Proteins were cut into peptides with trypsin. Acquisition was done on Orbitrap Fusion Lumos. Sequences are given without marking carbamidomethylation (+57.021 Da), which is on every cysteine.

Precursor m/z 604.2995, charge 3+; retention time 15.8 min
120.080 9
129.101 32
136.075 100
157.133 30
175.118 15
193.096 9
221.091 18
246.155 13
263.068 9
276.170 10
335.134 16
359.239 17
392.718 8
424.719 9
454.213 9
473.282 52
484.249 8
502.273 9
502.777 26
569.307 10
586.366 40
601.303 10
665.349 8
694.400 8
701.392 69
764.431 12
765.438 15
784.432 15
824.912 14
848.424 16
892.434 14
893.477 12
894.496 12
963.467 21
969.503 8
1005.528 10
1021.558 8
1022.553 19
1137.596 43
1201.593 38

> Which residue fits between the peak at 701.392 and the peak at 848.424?
The difference is 147.032, which corresponds to methionine (M) with oxidation, residue mass 147.035.

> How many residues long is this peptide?
It contains 17 residues.

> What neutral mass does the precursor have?
1809.877 Da, obtained as 3 × (m/z − 1.00728).

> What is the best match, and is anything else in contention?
{"YGNFKPAGGAM(+15.99)DLNLAR": "99%"}

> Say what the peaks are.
{"Imm-Y": 136.075, "y6": 701.392, "y4": 473.282, "y12-CH4SO": 1137.596, "y5": 586.366, "y12": 1201.593, "b10": 963.467, "b2": 221.091, "y3": 359.239, "y7": 848.424, "b3": 335.134, "y1": 175.118, "y7-CH4SO": 784.432, "b9": 892.434, "y2": 246.155, "y12(2+)": 601.303, "int FK": 276.170, "y12-CH4SO(2+)": 569.307, "a2": 193.096, "int M(+15.99)D": 263.068, "Imm-F": 120.080, "y7(2+)": 424.719, "y10-CH4SO": 969.503, "y7-CH4SO(2+)": 392.718, "y13(2+)": 665.349}